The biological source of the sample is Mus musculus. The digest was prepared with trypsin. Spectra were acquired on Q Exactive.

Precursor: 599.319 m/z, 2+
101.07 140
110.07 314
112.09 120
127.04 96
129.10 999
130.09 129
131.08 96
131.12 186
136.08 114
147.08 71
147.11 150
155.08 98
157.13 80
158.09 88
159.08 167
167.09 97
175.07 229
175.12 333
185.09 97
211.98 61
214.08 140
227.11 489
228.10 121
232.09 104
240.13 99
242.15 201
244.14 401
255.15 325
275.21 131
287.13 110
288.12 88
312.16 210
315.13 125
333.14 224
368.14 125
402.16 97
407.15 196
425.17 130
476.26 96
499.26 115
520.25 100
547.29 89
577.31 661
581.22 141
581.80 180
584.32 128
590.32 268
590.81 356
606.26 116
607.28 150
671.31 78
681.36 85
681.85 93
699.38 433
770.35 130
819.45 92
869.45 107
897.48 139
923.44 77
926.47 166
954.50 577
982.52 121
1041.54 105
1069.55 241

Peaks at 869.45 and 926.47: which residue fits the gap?
Peak-to-peak difference 57.02; matches glycine (G), residue mass 57.02.

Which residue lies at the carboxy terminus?
Arginine, R.

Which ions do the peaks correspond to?
immonium R-NH3 at 112.09, y1-NH3+ at 158.09, y1+ at 175.12, b2-NH3+ at 227.11, b2+ at 244.14, y2-NH3+ at 255.15, y3-NH3+ at 312.16, b5+ at 499.26, y11-NH3++ at 547.29, y6-H2O+ at 584.32, precursor-H2O++ at 590.32, precursor-NH3++ at 590.81, y7+ at 699.38, b9+ at 869.45, y9+ at 897.48, b10+ at 926.47, y10+ at 954.50

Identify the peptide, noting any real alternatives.
SRGPTPTATGPR - 0.99

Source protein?
MAP7 domain-containing protein 1 (Map7d1, A2AJI0), residues 95 to 106.